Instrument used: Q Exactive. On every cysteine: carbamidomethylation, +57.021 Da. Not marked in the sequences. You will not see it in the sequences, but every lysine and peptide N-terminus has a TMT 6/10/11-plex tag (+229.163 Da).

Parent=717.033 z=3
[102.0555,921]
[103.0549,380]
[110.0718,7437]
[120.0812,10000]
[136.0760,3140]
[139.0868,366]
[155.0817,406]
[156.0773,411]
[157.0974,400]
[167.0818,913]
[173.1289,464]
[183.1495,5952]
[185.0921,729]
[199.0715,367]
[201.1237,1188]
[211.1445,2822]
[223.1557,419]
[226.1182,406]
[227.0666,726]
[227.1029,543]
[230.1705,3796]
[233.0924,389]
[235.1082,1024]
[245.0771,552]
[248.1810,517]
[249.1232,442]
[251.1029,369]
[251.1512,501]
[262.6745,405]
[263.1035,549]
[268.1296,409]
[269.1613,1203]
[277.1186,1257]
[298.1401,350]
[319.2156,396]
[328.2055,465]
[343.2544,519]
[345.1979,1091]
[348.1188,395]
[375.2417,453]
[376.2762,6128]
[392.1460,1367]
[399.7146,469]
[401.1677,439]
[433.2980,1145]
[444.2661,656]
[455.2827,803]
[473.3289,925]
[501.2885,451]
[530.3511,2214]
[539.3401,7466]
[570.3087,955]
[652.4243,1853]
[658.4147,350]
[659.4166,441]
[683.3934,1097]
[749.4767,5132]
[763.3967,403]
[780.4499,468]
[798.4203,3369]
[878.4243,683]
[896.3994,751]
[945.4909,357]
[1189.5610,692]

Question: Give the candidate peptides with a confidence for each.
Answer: DVGS[Phospho]LDFEDLPLYK
Probability correct: 99%

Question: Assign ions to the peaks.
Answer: 102.0555 (E immonium), 120.0812 (F immonium), 136.0760 (Y immonium), 157.0974 (internal VG), 183.1495 (internal LP-28), 211.1445 (internal LP), 227.0666 (internal ED-18), 230.1705 (tag ion), 235.1082 (internal DF-28), 245.0771 (internal ED), 249.1232 (internal FE-28), 263.1035 (internal DF), 277.1186 (internal FE), 345.1979 (b1), 375.2417 (y4(2+)), 376.2762 (y1), 392.1460 (internal DFE), 444.2661 (b2), 501.2885 (b3), 539.3401 (y2), 570.3087 (b4-98), 652.4243 (y3), 683.3934 (b5-98), 749.4767 (y4), 798.4203 (b6-98), 896.3994 (b6), 945.4909 (b7-98), 1189.5610 (b9-98)

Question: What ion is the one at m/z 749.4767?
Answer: The peak at m/z 749.4767 is the ion y4, which here means the last 4 residues (PLYK), charge 1+.

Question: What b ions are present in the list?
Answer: b1, b2, b3 and b6.